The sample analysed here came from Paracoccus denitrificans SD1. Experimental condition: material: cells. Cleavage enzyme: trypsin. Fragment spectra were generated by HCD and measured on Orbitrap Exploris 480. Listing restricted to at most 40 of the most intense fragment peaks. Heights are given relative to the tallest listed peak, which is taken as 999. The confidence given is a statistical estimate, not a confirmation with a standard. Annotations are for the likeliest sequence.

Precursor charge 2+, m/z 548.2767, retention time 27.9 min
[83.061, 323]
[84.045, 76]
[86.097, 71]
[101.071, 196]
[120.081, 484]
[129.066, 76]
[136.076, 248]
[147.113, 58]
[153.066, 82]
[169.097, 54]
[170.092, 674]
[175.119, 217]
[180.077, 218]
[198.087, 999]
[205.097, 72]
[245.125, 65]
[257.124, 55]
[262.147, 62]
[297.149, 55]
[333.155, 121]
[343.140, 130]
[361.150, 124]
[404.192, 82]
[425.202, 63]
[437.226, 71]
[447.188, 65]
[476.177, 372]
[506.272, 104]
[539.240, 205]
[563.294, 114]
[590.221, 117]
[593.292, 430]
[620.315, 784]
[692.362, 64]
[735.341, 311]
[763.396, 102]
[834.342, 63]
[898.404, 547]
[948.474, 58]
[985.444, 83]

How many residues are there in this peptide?
It has 10 residues.

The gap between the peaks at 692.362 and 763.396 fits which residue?
Between the peaks lies a gap of 71.034, matching alanine (A), for which the residue mass is 71.037.

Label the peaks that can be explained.
147.11 y1 +K
425.20 y3 +YD
593.29 y5 +PA
297.15 y5^2+
692.36 y6 +V
763.40 y7 +A
948.47 y9 +GQ
205.10 b2 +FG
333.16 b3 +Q
404.19 b4 +A
437.23 y8-H2O^2+
257.12 GQA internal
447.19 PAYD internal
84.05 Imm-Q-NH3
101.07 Imm-Q
120.08 Imm-F
136.08 Imm-Y

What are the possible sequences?
FGQAVPAYDK
Confidence: firm, 99%
Runners-up: none